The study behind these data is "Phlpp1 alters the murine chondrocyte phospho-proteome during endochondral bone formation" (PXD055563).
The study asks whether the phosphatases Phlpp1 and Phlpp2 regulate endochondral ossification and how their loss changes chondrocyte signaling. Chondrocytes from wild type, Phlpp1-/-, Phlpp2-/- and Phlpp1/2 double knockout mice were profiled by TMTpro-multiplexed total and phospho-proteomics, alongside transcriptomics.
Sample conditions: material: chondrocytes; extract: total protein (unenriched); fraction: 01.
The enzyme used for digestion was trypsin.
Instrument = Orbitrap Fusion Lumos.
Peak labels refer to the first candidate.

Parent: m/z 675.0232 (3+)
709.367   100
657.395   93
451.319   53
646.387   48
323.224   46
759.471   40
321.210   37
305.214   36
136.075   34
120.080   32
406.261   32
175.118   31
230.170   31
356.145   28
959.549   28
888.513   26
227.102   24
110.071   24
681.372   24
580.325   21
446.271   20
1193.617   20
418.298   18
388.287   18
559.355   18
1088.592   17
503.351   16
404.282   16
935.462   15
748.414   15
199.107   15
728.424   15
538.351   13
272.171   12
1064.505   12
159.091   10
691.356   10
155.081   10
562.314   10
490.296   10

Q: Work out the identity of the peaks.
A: 175.118 y_1, 446.271 y_4, 559.355 y_5, 646.387 y_6, 759.471 y_7, 888.513 y_8, 959.549 y_9, 1088.592 y_10, 580.325 b_3, 709.367 b_4, 935.462 b_6, 1064.505 b_7, 562.314 b_3-H2O, 691.356 b_4-H2O, 681.372 a_4, 356.145 internal EPE, 305.214 cleaved tag

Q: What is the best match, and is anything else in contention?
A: [TMTpro]-STSEPEEAELSLSLAR (prob. 98%)

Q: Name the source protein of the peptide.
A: LysM and putative peptidoglycan-binding domain-containing protein 2 (Lysmd2, Q9D7V2), residues 31 to 46.

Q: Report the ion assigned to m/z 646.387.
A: Ion y_6 is the peak at m/z 646.387: the last 6 residues (SLSLAR), charge 1+.